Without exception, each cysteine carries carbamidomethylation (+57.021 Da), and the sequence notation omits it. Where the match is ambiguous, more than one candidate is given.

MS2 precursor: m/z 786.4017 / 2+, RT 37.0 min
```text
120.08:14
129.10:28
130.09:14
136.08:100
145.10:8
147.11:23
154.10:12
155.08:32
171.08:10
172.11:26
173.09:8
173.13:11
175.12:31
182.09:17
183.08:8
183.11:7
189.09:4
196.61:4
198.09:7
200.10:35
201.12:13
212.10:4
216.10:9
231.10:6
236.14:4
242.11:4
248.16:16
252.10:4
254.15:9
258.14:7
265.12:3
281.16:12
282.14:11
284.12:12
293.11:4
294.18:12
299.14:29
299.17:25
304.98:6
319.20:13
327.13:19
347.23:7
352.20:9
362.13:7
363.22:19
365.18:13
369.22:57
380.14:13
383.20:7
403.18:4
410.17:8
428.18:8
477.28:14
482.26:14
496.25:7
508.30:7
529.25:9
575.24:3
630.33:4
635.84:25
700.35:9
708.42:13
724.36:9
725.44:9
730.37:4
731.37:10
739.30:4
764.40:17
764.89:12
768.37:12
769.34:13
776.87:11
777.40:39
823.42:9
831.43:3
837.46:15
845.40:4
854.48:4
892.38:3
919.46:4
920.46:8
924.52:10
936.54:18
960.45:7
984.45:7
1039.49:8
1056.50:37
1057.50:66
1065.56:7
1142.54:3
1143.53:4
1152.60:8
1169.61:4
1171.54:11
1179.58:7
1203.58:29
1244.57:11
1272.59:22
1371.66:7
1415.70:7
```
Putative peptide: ATETSEVESLRPPR (secure, 99%)
Modified residues: none | Calculated monoisotopic mass: 1570.7951 Da | Share of listed intensity explained: 25% | From protein: Intermembrane lipid transfer protein VPS13A (Vps13a, Q5H8C4) | Precursor neutral mass: 1570.789 Da
Peak assignments:
- a2, 145.10
- b2-H2O, 155.08
- b2, 173.09
- y1, 175.12
- b3-H2O, 284.12
- y3-NH3, 352.20
- y3, 369.22
- b4, 403.18
- y8 2+, 477.28
- y4-NH3, 508.30
- y11 2+, 635.84
- y6-NH3, 708.42
- y6, 725.44
- parent-H2O 2+, 777.40
- y7-NH3, 837.46
- y7, 854.48
- y9-NH3, 1065.56
- y10-NH3, 1152.60
- b11, 1203.58

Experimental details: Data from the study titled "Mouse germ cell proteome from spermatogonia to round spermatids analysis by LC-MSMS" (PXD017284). Sample from Mus musculus. Sample conditions: material: male germ cells; time: round spermatids; fraction: fraction 1. The digestion used trypsin. Acquired on Q Exactive HF with HCD.